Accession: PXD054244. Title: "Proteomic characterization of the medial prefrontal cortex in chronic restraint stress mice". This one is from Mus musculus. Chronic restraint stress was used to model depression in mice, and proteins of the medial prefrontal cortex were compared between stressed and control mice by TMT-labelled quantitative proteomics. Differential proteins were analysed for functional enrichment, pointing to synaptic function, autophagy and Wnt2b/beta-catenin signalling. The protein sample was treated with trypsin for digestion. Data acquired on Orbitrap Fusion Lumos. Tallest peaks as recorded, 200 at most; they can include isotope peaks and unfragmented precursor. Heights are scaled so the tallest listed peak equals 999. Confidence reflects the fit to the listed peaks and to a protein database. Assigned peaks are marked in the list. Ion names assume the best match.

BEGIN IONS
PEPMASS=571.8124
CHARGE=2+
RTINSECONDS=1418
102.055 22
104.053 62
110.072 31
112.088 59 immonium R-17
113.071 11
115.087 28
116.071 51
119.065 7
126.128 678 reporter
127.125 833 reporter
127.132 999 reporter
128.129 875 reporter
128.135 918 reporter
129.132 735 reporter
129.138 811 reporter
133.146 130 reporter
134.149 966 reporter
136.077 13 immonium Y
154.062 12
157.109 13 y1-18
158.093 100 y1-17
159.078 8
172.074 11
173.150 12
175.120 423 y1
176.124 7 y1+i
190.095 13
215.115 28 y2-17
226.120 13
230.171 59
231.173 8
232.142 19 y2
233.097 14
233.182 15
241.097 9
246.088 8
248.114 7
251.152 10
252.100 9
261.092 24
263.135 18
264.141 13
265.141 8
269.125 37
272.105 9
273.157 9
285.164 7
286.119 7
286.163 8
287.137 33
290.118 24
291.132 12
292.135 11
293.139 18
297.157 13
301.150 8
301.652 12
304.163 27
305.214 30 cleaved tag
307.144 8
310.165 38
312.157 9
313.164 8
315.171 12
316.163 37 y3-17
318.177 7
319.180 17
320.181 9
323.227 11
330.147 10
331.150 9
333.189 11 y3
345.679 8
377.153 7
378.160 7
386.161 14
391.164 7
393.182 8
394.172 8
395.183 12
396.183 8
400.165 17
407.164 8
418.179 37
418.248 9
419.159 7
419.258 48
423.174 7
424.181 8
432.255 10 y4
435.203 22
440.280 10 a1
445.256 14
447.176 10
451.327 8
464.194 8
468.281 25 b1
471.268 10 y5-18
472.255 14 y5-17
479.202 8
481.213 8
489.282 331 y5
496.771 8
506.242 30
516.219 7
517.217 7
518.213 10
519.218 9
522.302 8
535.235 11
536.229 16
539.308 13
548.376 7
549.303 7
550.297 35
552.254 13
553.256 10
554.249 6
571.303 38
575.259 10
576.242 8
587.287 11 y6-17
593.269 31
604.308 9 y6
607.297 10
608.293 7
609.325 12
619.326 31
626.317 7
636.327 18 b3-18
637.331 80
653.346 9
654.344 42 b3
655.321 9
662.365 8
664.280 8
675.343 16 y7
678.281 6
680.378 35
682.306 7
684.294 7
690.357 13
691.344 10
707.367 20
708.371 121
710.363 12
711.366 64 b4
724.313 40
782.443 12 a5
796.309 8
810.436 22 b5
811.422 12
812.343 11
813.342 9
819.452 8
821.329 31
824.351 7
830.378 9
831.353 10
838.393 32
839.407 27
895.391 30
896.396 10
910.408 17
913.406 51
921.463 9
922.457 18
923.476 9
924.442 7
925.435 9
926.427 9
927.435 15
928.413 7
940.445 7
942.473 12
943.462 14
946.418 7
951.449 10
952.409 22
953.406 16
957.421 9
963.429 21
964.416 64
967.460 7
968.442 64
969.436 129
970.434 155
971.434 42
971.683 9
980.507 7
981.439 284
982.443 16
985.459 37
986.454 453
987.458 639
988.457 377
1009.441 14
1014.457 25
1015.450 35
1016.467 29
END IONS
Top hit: (+304.21)-YADGVTGR
Confidence: 99%
Molecular formula: C43[13C]7H80N12[15N]2O16 | Theoretical neutral mass: 1141.6052 Da | Matched intensity: 64% | Backbone bonds with an ion: 7 of 7 | Protein's organism: Mus musculus | Neutral mass: 1141.610 Da | Order not shown by the fragments: none
Another precursor seems to contribute: (+304.21)-NMSAMER/2 at m/z 571.79, with y2 304.16, y3 435.20, y4 506.24, b2 550.30, b3 637.33, b4 708.37, y6 724.31, b5 839.41